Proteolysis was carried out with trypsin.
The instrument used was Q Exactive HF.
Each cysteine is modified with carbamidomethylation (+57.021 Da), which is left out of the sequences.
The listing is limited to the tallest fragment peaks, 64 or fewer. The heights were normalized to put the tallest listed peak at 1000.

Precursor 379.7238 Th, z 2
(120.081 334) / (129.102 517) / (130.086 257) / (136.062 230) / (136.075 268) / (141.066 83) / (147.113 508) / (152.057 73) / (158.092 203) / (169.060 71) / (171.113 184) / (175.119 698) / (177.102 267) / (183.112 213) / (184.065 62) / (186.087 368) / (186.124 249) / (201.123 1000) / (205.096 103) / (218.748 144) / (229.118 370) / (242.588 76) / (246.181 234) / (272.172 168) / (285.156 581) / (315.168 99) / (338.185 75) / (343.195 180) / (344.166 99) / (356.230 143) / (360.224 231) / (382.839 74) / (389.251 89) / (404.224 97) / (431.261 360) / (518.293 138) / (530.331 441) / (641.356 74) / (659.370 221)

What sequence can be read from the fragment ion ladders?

The neutral mass calculated from the precursor m/z 379.7238 and charge 2+ is 757.433 Da.

y ladder, starting at 19.018 for water plus a proton, read from the C-terminus:
y1 147.113: +128.095 = K
y2 246.181: +99.068 = V
y3 360.224: +114.043 = N
y4 431.261: +71.037 = A
y5 530.331: +99.070 = V
y6 659.370: +129.039 = E
Interval from the last y ion to the full peptide (MH+): 99.07 = V

matched_peptide = VEVANVK; calculated_mass = 757.433 Da.

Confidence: confident
Peak annotations:
| m/z | ion |
|---|---|
| 201.123 | a2 |
| 285.156 | VAN internal |
| 129.102 | y1-H2O |
| 147.113 | y1 |
| 530.331 | y5 |
| 229.118 | b2 |
| 186.087 | AN internal |
| 431.261 | y4 |
| 130.086 | y1-NH3 |
| 246.181 | y2 |
| 360.224 | y3 |
| 659.370 | y6 |
| 158.092 | AN-CO internal |
| 171.113 | VA internal |
| 343.195 | y3-NH3 |
| 641.356 | y6-H2O |